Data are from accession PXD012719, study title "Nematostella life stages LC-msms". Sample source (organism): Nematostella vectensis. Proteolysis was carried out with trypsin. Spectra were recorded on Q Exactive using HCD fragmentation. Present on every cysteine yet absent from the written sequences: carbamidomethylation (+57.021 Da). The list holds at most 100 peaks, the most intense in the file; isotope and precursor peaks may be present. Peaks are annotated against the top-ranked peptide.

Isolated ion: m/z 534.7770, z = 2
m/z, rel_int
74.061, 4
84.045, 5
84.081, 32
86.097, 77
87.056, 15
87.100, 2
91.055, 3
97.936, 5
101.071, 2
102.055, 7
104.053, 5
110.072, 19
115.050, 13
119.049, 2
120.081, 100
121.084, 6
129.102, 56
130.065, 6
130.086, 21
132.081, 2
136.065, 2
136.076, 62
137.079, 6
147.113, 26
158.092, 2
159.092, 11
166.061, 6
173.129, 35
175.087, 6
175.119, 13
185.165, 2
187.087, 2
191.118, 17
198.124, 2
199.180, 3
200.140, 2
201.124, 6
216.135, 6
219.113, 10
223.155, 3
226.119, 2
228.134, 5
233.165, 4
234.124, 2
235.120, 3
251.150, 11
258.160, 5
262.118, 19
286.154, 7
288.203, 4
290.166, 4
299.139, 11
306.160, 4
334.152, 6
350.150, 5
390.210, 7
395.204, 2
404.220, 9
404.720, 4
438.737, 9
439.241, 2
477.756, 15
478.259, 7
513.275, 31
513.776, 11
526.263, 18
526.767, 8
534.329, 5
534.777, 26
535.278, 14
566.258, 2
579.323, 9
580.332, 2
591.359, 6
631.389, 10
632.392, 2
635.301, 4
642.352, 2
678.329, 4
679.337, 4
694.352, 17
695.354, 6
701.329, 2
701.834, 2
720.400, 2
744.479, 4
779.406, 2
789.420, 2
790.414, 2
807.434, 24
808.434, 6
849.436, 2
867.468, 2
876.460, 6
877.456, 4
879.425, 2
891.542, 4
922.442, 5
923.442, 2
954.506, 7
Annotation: 147.113 [y1 +K], 579.323 [y4 +RFE], 290.166 [y4²⁺], 694.352 [y5 +D], 807.434 [y6 +L], 404.220 [y6²⁺], 954.506 [y7 +F], 477.756 [y7²⁺], 115.050 [b1 +(carb)-A], 262.118 [b2 +F], 922.442 [b7], 129.102 [y1-H2O], 130.086 [y1-NH3], 789.420 [y6-H2O], 790.414 [y6-NH3], 87.056 [a1], 234.124 [a2], 526.263 [prec-NH3²⁺], 534.777 [prec²⁺], 84.045 [Imm-E-H2O], 84.081 [Imm-K-NH3], 86.097 [Imm-L/I], 102.055 [Imm-E], 120.081 [Imm-F], 87.100 [Imm-L/I iso1], 121.084 [Imm-F iso1], 404.720 [y6²⁺ iso1], 478.259 [y7²⁺ iso1], 526.767 [prec-NH3²⁺ iso1], 535.278 [prec²⁺ iso1], 580.332 [y4 iso1], 695.354 [y5 iso1], 808.434 [y6 iso1], 923.442 [b7 iso1]
Peptide matches:
1. (carb)-AFLDRFEK [0.85]
Modifications: carbamylation on the N-terminus
Molecular formula: C49H73N13O14
Calculated mass: 1067.5400 Da
Matched intensity: 56%
Cleavages seen: 5 of 7
Protein: glutathione transferase (NEMVEDRAFT_v1g184426, A7S183)
Taxon: Nematostella vectensis
Observed mass: 1067.539 Da
Stretches of unproven order: R5-E7